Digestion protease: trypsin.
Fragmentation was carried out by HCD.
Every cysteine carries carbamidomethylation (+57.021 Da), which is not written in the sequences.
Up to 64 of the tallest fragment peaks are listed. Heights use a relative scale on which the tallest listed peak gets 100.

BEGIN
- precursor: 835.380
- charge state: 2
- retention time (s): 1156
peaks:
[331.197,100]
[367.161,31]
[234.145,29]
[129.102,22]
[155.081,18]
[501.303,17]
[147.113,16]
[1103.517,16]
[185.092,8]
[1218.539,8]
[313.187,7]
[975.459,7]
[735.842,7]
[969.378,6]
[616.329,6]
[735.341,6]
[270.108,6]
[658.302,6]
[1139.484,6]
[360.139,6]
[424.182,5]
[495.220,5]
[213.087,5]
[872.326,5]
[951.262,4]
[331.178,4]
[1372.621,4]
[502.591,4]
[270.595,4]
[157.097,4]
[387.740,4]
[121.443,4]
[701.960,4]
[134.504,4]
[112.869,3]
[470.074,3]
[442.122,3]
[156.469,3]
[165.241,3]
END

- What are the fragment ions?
  147.113: y1 +K
234.145: y2 +S
331.197: y3 +P
501.303: y5 +GI
616.329: y6 +D
975.459: y9 +TEE
1103.517: y11 +GA
1218.539: y12 +N[Deamidated]
658.302: y13^2 +P
1372.621: y14 +G
735.341: y15^2 +P
129.102: y1-H2O
313.187: y3-H2O
155.081: int. PG
157.097: int. PS-CO
185.092: int. PS
213.087: int. PN[Deamidated]
270.108: int. GPN[Deamidated]
360.139: int. TEE
367.161: int. PGPN[Deamidated]
424.182: int. PGPN[Deamidated]G
495.220: int. PGPN[Deamidated]GA
735.842: y15^2 13C

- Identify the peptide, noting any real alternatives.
  EAPGPN[Deamidated]GATEEDGIPSK
Conf.: 0.99
Also possible: nothing close

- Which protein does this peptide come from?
  Choline-phosphate cytidylyltransferase A (Pcyt1a, P49586), residues 17 to 33.

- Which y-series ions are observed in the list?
  y1, y2, y3, y5, y6, y9, y11, y12, y13, y14 and y15.